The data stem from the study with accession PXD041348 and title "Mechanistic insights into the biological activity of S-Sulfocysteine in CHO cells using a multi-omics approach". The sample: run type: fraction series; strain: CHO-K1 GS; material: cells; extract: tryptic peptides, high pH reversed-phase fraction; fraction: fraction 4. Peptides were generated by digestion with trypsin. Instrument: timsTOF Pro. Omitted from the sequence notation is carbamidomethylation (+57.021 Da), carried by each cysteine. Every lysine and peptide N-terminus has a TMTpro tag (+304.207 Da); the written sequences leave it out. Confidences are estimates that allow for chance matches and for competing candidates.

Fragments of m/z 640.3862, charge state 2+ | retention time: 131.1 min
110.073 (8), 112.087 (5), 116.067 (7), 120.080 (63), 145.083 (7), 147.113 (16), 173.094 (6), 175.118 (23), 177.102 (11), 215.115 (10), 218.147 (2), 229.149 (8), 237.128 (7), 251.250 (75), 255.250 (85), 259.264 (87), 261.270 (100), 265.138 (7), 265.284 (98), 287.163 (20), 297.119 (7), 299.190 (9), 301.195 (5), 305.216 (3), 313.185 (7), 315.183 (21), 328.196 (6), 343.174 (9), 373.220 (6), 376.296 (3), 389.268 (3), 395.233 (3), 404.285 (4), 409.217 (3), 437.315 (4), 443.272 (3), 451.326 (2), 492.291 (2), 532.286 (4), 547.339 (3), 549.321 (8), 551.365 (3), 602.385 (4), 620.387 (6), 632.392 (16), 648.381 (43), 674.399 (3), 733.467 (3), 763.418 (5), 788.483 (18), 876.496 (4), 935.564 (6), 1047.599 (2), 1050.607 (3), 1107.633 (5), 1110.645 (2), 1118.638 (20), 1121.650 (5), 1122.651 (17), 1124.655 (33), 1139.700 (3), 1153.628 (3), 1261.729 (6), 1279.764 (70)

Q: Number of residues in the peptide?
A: Number of residues: 9.

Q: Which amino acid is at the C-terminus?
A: R, that is, arginine.

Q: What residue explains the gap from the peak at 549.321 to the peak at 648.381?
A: Difference 99.060, in line with valine (V) (residue mass 99.068).

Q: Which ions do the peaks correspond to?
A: 175.118 y1+ | 492.291 y4+ | 549.321 y5+ | 648.381 y6+ | 763.418 y7+ | 876.496 y8+ | 404.285 b1+ | 632.392 b3+ | 788.483 b5+ | 935.564 b6+ | 215.115 y2-NH3+ | 328.196 y3-NH3+ | 532.286 y5-NH3+ | 1279.764 p+ | 112.087 imm(R-NH3) | 120.080 imm(F) | 305.216 tag ion

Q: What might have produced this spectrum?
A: {"VLDVGFLGR": "99%"}

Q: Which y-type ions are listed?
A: y1, y4, y5, y6, y7 and y8.

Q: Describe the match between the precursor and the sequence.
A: Error -3.3 ppm vs. calculated m/z 640.3883.

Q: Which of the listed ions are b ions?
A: b1, b3, b5 and b6.

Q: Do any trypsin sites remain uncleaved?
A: None present.